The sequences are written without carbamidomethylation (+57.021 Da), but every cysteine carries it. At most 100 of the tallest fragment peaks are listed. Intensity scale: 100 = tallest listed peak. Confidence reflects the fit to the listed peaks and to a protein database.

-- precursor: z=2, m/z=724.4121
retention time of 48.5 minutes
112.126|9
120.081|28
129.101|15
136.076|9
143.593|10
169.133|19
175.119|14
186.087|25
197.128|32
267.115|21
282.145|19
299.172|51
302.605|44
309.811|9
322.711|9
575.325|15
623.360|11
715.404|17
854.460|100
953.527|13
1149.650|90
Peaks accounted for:
175.12 y1 +R
854.46 y7
953.53 y8 +V
1149.65 y10 +PV
575.33 y10 2+
186.09 b2 +QG
299.17 b3 +L
623.36 y11-NH3 2+
282.15 b3-NH3
715.40 precursor-H2O 2+
169.13 int PV-CO
197.13 int PV
120.08 immonium F
Rank 1: QGLPVVPQGHLFR (high, 90%)
PTMs: none | Precursor mass error: +0.1 ppm | Matched intensity: 77% | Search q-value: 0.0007 | Source protein: Translation initiation factor 5A-like N-terminal domain-containing protein (ASPBRDRAFT_29489, A0A1L9ULJ6) | Organism: Aspergillus brasiliensis | Neutral mass: 1446.810 Da | Order not shown by the fragments: Q1-G2, P4-V5, P7-F12

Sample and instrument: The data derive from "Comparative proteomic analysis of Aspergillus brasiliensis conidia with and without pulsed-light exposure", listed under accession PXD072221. The sample comes from Aspergillus brasiliensis CBS 101740. Sample conditions: strain: CBS 101740; material: conidia; treatment: untreated control; dose: 0 J/cm2. The protein sample was treated with trypsin for digestion. Instrument | Q Exactive HF.